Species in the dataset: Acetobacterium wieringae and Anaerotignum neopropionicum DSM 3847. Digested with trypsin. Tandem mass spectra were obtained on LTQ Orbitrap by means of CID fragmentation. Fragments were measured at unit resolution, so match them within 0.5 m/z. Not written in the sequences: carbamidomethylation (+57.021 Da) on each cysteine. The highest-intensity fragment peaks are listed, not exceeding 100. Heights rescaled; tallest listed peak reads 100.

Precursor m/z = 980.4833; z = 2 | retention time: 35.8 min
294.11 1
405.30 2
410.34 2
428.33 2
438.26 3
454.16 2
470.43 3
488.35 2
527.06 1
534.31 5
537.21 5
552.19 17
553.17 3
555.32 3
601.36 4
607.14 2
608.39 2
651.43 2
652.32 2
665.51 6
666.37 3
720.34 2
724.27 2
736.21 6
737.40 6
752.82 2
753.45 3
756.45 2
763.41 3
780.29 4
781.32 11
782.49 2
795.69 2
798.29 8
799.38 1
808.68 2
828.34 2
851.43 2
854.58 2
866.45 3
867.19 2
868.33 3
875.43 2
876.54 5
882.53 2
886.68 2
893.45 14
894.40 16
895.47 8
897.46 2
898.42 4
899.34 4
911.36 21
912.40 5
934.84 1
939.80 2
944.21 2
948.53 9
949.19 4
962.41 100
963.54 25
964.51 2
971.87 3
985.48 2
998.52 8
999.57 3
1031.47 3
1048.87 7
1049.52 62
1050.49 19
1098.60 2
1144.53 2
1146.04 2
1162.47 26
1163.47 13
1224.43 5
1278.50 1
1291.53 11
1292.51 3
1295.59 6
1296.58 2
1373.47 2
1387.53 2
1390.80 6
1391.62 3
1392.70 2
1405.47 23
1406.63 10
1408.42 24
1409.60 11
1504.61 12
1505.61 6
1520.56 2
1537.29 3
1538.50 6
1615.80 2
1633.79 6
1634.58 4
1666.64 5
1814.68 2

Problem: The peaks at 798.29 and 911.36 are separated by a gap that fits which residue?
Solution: The separation is 113.07, consistent with leucine or isoleucine (L/I) at residue mass 113.08.

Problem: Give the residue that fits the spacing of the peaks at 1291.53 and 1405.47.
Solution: Gap: 113.94 | Match: asparagine (N) | Residue mass: 114.04

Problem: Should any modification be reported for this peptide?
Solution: Yes, the peptide carries oxidation on M17.

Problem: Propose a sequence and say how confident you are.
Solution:
- GIGVEVNELSPEAIEEM[+15.9949]K - 99%

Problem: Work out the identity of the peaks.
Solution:
552.19: y_4
736.21: y_6 +AI
962.41: y_8 +PE
1049.52: y_9 +S
1162.47: y_10 +L
1291.53: y_11 +E
1405.47: y_12 +N
1504.61: y_13 +V
1633.79: y_14 +E
555.32: b_6
798.29: b_8 +NE
911.36: b_9 +L
998.52: b_10 +S
1224.43: b_12 +PE
1295.59: b_13 +A
1666.64: b_16 +IEE
1031.47: y_9-H2O
1144.53: y_10-H2O
1615.80: y_14-H2O
438.26: b_5-H2O
537.21: b_6-H2O
780.29: b_8-H2O
781.32: b_8-NH3
893.45: b_9-H2O
894.40: b_9-NH3
1520.56: b_15-NH3
553.17: y_4 isotope
782.49: b_8-NH3 isotope
799.38: b_8 isotope
912.40: b_9 isotope
963.54: y_8 isotope
999.57: b_10 isotope
1050.49: y_9 isotope
1163.47: y_10 isotope
1292.51: y_11 isotope
1296.58: b_13 isotope
1406.63: y_12 isotope
1505.61: y_13 isotope